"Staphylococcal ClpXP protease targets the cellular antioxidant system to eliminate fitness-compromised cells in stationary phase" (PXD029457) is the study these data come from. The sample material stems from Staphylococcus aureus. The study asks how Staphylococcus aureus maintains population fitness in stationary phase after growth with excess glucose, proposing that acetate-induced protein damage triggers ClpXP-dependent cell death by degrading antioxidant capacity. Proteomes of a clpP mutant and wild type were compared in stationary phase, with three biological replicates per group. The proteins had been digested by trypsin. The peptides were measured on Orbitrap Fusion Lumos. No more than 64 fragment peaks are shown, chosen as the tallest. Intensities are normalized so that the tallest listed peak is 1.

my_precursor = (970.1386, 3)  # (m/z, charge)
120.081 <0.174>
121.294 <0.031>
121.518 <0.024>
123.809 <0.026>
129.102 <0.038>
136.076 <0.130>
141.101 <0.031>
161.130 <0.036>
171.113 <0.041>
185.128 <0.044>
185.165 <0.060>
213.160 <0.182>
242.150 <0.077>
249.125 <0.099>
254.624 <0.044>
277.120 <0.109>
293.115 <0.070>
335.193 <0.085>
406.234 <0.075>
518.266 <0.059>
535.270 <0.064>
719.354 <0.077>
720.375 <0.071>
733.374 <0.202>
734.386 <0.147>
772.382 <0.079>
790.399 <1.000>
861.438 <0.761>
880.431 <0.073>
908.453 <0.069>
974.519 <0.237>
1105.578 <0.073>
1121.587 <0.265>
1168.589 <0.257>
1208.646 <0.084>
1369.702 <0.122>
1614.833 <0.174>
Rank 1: EFIQLNYTLYEGNDSFLAGPTEATSK (0.90)
Molecular formula: C131H194N30O45
Precursor error: +4.3 ppm
Intensity explained: 73%
Backbone bonds with an ion: 12 of 25
From protein: Formate acetyltransferase (pflB, Q99WZ7)
Stretches of unproven order: E1-F2, I3-Q4, L5-Y7, T8-G12, N13-S15, P20-T21, T24-K26
Fragment annotation: 335.193 [y3] | 406.234 [y4] | 535.270 [y5] | 733.374 [y7] | 790.399 [y8] | 861.438 [y9] | 974.519 [y10] | 1121.587 [y11] | 719.354 [y14^2+] | 277.120 [b2] | 518.266 [b4] | 908.453 [b7] | 129.102 [y1-H2O] | 772.382 [y8-H2O] | 1105.578 [b9-NH3] | 249.125 [a2] | 185.128 [LA internal] | 242.150 [IQ internal] | 293.115 [YE internal] | 120.081 [immonium F] | 136.076 [immonium Y]